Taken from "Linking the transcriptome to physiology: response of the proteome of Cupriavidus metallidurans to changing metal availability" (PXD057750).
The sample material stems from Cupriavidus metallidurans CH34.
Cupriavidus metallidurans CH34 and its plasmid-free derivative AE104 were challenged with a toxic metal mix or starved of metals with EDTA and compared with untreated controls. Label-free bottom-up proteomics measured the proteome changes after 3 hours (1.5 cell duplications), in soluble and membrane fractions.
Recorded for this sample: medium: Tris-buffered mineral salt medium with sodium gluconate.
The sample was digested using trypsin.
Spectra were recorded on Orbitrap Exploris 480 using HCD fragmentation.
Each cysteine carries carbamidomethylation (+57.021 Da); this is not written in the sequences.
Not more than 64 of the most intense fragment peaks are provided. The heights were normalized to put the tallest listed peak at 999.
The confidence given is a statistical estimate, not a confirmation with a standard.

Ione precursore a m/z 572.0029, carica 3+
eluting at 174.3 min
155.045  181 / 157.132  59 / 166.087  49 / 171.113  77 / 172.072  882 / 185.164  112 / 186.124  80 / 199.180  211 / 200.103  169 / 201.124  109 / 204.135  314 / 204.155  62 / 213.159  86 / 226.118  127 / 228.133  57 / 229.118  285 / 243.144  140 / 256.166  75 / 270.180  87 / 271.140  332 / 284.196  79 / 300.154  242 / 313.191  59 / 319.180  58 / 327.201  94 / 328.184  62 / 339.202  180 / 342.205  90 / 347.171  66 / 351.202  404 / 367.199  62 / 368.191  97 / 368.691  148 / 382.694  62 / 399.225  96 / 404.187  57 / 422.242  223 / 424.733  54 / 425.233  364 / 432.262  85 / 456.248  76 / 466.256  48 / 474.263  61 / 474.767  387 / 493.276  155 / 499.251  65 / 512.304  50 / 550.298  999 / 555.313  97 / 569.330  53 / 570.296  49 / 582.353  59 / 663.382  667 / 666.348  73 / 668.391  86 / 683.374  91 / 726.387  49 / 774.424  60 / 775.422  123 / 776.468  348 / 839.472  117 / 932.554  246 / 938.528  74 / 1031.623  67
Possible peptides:
1. GNVIDLAVGVIIGAAFGK, very strong, 99%
Monoisotopic mass: 1712.9825 Da | Precursor error: +2.5 ppm | Bonds covered: 12 of 17 | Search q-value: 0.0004 | Protein's organism: Cupriavidus metallidurans | Order taken from the database: G1-N2, I4-D5, L6-A7, G9-V10, G17-K18
Identified fragments: {"b2-NH3": 155.045, "internal AV": 171.113, "b2": 172.072, "internal VI-CO": 185.164, "y2-H2O": 186.124, "internal GAA": 200.103, "internal ID-CO": 201.124, "y2": 204.135, "internal VI": 213.159, "internal AVG": 228.133, "internal ID": 229.118, "a3": 243.144, "internal VGV": 256.166, "internal GVI": 270.180, "b3": 271.140, "internal LAV": 284.196, "internal DLA": 300.154, "internal NVI": 327.201, "internal VID": 328.184, "internal IDL": 342.205, "internal GAAF": 347.171, "y3": 351.202, "b4-NH3": 367.199, "internal DLAV": 399.225, "y4": 422.242, "y5": 493.276, "b5": 499.251, "y6": 550.298, "y7": 663.382, "b7-NH3": 666.348, "b7": 683.374, "y8": 776.468, "y10": 932.554, "b10": 938.528, "y11": 1031.623}